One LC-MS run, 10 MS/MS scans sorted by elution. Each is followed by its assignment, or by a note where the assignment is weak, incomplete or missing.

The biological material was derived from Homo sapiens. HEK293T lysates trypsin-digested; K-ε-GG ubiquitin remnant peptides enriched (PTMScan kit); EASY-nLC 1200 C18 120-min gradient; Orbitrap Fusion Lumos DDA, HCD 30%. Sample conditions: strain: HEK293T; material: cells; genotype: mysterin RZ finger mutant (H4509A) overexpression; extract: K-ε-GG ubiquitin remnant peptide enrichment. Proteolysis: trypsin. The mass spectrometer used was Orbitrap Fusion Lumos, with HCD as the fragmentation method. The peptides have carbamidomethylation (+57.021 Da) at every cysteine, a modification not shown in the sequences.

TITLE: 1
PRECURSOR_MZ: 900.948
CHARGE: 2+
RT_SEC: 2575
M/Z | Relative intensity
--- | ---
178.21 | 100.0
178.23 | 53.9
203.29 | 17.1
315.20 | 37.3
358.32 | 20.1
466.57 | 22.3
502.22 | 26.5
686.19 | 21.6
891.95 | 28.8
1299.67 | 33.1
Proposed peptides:
1. GK[+114.0429]SDPYHATSGALSPAK - low
Ions assigned: {"315.20": "y3", "502.22": "b4", "891.95": "precursor-H2O(2+)", "1299.67": "y13"}

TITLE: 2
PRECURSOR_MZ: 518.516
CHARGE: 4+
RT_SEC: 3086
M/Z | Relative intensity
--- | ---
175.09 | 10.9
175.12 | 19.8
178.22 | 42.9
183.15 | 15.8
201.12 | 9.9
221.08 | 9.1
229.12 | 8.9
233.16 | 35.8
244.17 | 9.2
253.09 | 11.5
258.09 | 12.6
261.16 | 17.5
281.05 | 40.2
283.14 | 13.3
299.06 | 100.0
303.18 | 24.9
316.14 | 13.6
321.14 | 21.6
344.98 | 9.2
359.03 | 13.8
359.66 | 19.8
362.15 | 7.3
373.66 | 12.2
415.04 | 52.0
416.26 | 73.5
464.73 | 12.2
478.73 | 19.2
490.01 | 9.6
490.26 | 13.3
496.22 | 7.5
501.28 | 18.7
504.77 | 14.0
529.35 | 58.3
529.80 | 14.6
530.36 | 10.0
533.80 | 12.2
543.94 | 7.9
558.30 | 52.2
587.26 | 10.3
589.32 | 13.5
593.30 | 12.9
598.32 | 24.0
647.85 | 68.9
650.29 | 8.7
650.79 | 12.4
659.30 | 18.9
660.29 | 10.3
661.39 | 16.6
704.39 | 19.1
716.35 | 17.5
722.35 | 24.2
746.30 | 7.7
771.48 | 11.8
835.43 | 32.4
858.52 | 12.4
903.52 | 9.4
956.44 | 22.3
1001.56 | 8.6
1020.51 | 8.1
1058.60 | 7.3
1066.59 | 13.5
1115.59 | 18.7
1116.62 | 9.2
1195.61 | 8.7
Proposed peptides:
1. HDDKYSPLPCSK[+114.0429]IIQR - very high
Backbone bonds with an ion: 10 of 15 | Source protein: Phospholipase A and acyltransferase 3 (PLAAT3, P53816) | Protein's organism: Homo sapiens | Stretches of unproven order: H1-D2, D3-K4, Y5-S6, P7-L8, P9-C10
Ions assigned: {"175.12": "y1", "253.09": "b2", "303.18": "y2", "321.14": "b5-H2O(2+)", "373.66": "b6(2+)", "416.26": "y3", "478.73": "b8(2+)", "496.22": "b4", "529.35": "y4", "558.30": "y8(2+)", "587.26": "PCSK[+114.0429] internal", "650.79": "b11(2+)", "746.30": "b6", "771.48": "y5", "858.52": "y6", "956.44": "b8", "1115.59": "y8"}

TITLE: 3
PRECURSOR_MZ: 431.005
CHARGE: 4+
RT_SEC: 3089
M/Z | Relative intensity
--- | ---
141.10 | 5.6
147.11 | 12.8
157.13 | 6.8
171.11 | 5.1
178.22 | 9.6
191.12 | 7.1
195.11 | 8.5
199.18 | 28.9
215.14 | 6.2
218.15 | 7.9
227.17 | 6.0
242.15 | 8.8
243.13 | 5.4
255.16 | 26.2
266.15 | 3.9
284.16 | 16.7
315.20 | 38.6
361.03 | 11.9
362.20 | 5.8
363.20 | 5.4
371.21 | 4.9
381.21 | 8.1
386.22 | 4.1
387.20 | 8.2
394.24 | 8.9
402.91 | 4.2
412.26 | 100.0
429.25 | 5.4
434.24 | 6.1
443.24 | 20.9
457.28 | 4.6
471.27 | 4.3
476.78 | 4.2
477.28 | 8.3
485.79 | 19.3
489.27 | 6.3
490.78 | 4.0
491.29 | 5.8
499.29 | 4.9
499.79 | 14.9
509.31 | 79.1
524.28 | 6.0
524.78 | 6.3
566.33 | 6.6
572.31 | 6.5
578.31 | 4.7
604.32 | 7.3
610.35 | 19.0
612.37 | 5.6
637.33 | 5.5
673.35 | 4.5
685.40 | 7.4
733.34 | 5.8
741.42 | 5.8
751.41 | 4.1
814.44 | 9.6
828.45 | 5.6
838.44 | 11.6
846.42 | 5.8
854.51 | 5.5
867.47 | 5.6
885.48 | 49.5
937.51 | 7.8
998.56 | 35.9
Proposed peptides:
1. GSK[+114.0429]GKLEAIITPPPAK - moderate
2. GSKGK[+114.0429]LEAIITPPPAK - very low
Source protein: Core histone macro-H2A.1 (MACROH2A1, O75367) | Protein's organism: Homo sapiens
Ions assigned (best match): {"147.11": "y1", "195.11": "PP internal", "199.18": "II-CO internal", "215.14": "IT internal", "218.15": "y2", "227.17": "II internal", "243.13": "LE internal", "255.16": "y5(2+)", "266.15": "PPA internal", "315.20": "y3", "363.20": "PPPA internal", "387.20": "b3", "394.24": "y4-H2O", "412.26": "y4", "434.24": "b8-H2O(2+)", "443.24": "b8(2+)", "490.78": "b9-H2O(2+)", "499.79": "b9(2+)", "509.31": "y5", "572.31": "b5", "610.35": "y6", "685.40": "b6", "814.44": "b7", "867.47": "b8-H2O", "885.48": "b8", "998.56": "b9"}

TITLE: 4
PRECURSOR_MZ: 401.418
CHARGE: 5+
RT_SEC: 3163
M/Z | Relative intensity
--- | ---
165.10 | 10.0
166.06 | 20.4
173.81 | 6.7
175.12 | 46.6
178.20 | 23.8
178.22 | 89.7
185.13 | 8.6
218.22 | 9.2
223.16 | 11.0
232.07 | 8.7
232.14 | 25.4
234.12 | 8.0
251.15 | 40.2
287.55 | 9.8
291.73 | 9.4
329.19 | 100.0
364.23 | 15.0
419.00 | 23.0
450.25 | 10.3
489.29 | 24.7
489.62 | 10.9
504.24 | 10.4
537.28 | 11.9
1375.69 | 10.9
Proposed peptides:
1. IHLAQSLHK[+114.0429]LSTACPGR - high
Backbone bonds with an ion: 5 of 16 | Source protein: Exportin-2 (CSE1L, P55060) | Protein's organism: Homo sapiens | Stretches of unproven order: I1-H2, A4-C14
Ions assigned: {"165.10": "y3(2+)", "175.12": "y1", "185.13": "LA internal", "223.16": "a2", "232.14": "y2", "251.15": "b2", "329.19": "y3", "364.23": "b3"}

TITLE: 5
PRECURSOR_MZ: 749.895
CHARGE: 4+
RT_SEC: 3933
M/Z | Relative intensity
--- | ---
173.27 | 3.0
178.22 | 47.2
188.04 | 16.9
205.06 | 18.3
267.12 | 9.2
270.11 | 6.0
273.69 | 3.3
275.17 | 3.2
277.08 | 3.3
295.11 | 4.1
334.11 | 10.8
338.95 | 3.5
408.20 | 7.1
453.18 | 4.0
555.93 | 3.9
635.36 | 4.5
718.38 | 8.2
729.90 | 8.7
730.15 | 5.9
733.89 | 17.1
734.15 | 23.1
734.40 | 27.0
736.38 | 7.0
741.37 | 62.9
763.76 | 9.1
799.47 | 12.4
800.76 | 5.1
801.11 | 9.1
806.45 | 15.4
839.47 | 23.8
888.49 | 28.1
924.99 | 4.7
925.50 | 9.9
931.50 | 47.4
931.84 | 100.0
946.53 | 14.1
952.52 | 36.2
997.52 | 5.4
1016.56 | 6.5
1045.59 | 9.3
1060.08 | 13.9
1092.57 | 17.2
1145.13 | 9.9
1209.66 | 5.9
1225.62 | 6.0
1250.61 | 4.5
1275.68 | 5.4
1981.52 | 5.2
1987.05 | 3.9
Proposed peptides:
1. GM[+15.9949]EFVQGLSKPGRPHQWVFPKDVVK[+114.0429] - moderate
2. GM[+15.9949]EFVQGLSKPGRPHQWVFPK[+114.0429]DVVK - very low
Source protein: E3 ubiquitin-protein ligase RNF213 (RNF213, Q63HN8) | Protein's organism: Homo sapiens
Ions assigned (best match): {"205.06": "b2", "270.11": "b3-CH4SO", "334.11": "b3", "635.36": "y15(3+)", "733.89": "precursor-CH4SO(4+)", "734.15": "precursor-CH4SO(4+) 13C", "734.40": "precursor-CH4SO(4+) 13C2", "763.76": "y19(3+)", "799.47": "y6", "806.45": "y20(3+)", "839.47": "y21(3+)", "888.49": "y22(3+)", "931.50": "y23(3+)", "931.84": "y23(3+) 13C", "946.53": "y7", "952.52": "y15(2+)", "1016.56": "y16(2+)", "1045.59": "y8", "1060.08": "y17(2+)", "1145.13": "y19(2+)"}

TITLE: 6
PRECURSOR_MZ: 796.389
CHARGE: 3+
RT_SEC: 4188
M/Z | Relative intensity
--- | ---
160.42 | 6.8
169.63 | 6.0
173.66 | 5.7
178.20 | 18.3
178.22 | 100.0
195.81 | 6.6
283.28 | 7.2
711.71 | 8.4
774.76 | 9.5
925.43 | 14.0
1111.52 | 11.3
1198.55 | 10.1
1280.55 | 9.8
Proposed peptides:
1. WAK[+114.0429]DSQFLVSSVTDDDFGKK - low
Ions assigned: {"925.43": "y8", "1111.52": "y10", "1198.55": "y11"}

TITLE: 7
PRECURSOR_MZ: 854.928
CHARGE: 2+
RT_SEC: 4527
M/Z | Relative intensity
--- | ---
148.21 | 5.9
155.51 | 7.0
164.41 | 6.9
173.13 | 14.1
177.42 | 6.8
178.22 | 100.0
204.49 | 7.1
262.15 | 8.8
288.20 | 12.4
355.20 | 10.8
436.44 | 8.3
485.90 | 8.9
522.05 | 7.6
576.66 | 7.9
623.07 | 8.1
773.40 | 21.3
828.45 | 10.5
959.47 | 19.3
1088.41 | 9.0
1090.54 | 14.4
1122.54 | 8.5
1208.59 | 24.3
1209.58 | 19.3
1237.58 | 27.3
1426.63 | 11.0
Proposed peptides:
1. SLTAVFMWPGK[+114.0429]DSR - high
Backbone bonds with an ion: 5 of 13 | Source protein: Equilibrative nucleoside transporter 1 (SLC29A1, Q99808) | Protein's organism: Homo sapiens | Stretches of unproven order: S1-V5, F6-M7, P9-G10, K11-D12, S13-R14
Ions assigned: {"173.13": "a2", "262.15": "y2", "355.20": "b4-H2O", "773.40": "y6", "959.47": "y7", "1090.54": "b10", "1237.58": "y9"}

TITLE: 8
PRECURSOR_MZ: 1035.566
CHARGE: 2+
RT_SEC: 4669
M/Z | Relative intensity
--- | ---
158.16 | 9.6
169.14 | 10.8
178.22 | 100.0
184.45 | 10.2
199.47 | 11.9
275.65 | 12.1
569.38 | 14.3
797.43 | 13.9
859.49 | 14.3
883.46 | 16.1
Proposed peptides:
1. ALEEQLLK[+114.0429]YSPDPVVVR - low
Ions assigned: {"569.38": "y5", "797.43": "b7"}

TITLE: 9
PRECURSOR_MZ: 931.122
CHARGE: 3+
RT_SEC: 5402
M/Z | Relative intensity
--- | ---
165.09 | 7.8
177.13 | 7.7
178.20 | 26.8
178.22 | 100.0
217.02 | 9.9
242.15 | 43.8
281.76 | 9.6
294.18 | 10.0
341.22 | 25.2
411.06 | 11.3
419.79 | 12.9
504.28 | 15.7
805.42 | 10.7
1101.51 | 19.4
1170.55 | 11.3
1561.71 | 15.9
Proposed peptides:
1. GALVLGYEGWLAGYQM[+15.9949]NFETAK[+114.0429]SR - low
Ions assigned: {"242.15": "b3", "341.22": "b4", "805.42": "y6", "1561.71": "y12"}

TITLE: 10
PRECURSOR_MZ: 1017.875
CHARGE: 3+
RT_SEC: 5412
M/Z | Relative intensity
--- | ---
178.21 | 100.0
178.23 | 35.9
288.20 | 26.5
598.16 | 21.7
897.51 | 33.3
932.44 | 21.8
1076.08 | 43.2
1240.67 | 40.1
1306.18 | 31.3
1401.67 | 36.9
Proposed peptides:
1. LSK[+114.0429]EETVLATVQALQTASHLSQQADLR - low
Ions assigned: {"288.20": "y2", "1076.08": "y20(2+)", "1240.67": "y23(2+)"}